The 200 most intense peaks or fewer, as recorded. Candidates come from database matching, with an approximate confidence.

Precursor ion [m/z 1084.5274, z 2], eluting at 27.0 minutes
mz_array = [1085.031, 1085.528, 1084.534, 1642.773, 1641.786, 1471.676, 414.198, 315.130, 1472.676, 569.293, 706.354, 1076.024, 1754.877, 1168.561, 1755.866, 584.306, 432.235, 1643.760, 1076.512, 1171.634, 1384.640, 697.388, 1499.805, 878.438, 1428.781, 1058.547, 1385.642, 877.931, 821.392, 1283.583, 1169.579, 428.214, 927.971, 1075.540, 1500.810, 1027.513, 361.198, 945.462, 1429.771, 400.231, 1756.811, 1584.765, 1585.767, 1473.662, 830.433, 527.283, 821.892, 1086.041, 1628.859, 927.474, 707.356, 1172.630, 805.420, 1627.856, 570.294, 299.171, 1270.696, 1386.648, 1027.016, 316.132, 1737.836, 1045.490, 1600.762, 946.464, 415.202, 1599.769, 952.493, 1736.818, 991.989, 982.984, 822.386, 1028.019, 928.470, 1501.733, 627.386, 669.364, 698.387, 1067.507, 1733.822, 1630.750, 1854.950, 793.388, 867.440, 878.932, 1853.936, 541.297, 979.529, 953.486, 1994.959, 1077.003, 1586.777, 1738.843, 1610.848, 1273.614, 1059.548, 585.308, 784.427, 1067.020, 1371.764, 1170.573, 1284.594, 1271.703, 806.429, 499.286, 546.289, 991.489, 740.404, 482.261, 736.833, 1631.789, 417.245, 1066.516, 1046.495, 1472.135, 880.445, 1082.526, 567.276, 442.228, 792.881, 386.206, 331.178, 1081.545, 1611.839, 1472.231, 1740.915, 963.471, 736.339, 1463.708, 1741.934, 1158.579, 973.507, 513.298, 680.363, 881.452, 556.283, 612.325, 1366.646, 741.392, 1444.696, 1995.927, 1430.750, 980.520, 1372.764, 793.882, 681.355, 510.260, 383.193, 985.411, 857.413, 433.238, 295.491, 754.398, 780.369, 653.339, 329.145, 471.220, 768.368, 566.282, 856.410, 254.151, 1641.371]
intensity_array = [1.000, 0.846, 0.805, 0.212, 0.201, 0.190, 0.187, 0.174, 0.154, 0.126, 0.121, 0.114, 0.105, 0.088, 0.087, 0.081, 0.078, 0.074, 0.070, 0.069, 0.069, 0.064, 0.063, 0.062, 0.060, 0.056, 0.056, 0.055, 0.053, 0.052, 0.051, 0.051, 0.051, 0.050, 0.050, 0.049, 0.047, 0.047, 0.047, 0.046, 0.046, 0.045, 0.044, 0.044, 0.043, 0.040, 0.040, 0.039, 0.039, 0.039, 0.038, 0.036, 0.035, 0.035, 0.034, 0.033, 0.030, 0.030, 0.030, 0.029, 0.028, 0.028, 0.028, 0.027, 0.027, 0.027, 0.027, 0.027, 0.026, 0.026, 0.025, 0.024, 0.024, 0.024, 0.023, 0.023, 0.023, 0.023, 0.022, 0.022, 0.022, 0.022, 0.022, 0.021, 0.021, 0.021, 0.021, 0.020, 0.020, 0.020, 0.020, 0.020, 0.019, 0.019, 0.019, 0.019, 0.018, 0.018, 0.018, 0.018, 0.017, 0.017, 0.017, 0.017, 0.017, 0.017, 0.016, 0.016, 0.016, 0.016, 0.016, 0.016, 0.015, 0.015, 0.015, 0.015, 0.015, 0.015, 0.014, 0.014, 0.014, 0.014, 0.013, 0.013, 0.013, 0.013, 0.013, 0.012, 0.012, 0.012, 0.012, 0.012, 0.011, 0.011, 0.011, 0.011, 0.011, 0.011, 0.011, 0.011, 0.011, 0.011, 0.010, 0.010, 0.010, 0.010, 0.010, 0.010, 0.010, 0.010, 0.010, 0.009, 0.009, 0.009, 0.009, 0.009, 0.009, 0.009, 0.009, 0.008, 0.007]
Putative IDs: {"DAQVLGLSTDSEFVHHAWR": "secure"}
Modified residues: none | Elemental formula: C96H142N28O30 | Theoretical neutral mass: 2167.0447 Da | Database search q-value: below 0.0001 | Source protein: Alkyl hydroperoxide reductase C (ahpC, Q1DC07) | Residues: 69-87 | Organism: Myxococcus xanthus | Neutral mass: 2167.040 Da
Fragment ions: {"299.171": "int(AQV)", "315.130": "b3", "316.132": "b3 M+1", "361.198": "y2", "386.206": "a4", "414.198": "b4", "415.202": "b4 M+1", "432.235": "y3", "433.238": "y3 M+1", "499.286": "a5", "510.260": "b5-NH3", "527.283": "b5", "566.282": "b6-H2O", "567.276": "b6-NH3", "569.293": "y4", "570.294": "y4 M+1", "584.306": "b6", "585.308": "b6 M+1", "680.363": "b7-NH3", "697.388": "b7", "698.387": "b7 M+1", "706.354": "y5", "707.356": "y5 M+1", "736.339": "y12++", "784.427": "b8", "792.881": "y13++", "793.388": "y13++ M+1", "793.882": "y13++ M+2", "805.420": "y6", "806.429": "y6 M+1", "821.392": "y14++", "821.892": "y14++ M+1", "822.386": "y14++ M+2", "867.440": "b9-H2O", "877.931": "y15++", "878.438": "y15++ M+1", "878.932": "y15++ M+2", "927.474": "y16++", "927.971": "y16++ M+1", "928.470": "y16++ M+2", "952.493": "y7", "982.984": "y17-NH3++", "991.489": "y17++", "991.989": "y17++ M+1", "1027.016": "y18++", "1027.513": "y18++ M+1", "1028.019": "y18++ M+2", "1075.540": "precursor-H2O++", "1076.024": "precursor-NH3++", "1081.545": "y8", "1084.534": "precursor++", "1085.031": "precursor++ M+1", "1085.528": "precursor++ M+2", "1168.561": "y9", "1283.583": "y10", "1284.594": "y10 M+1", "1366.646": "y11-H2O", "1384.640": "y11", "1385.642": "y11 M+1", "1386.648": "y11 M+2", "1444.696": "b14-H2O", "1471.676": "y12", "1472.676": "y12 M+1", "1584.765": "y13", "1585.767": "y13 M+1", "1586.777": "y13 M+2", "1599.769": "b15", "1600.762": "b15 M+1", "1641.786": "y14", "1736.818": "b16", "1737.836": "b16 M+1", "1738.843": "b16 M+2", "1754.877": "y15", "1755.866": "y15 M+1", "1853.936": "y16", "1854.950": "y16 M+1"}

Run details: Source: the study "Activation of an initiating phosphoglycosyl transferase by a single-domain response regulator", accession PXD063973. Source organism: Myxococcus xanthus DK 1622. Conditions of this sample: strain: DK1622 background; material: cells. The peptides come from proteins digested with trypsin. The instrument in this experiment was Orbitrap Exploris 480; ions were fragmented by HCD.